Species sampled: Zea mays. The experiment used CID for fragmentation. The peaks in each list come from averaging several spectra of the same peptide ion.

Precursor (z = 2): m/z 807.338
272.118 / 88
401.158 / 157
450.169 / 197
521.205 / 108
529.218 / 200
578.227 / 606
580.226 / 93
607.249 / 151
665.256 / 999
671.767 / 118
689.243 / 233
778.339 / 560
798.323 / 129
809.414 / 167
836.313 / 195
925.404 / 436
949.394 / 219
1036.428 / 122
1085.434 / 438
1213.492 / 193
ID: GDVEQC[+57.0215]FLSGAC[+57.0215]DR, almost certain
Intensity explained: 95%
Bonds covered: 9 of 13
Order not fixed by the main ion series: G1-V3, C12-R14
Explained peaks: 272.12 (b3), 401.16 (b4), 450.17 (y3), 521.21 (y4), 529.22 (b5), 578.23 (y5), 607.25 (y10^2), 665.26 (y6), 671.77 (y11^2), 689.24 (b6), 778.34 (y7), 798.32 (parent-18^2), 836.31 (b7), 925.40 (y8), 949.39 (b8), 1036.43 (b9), 1085.43 (y9), 1213.49 (y10)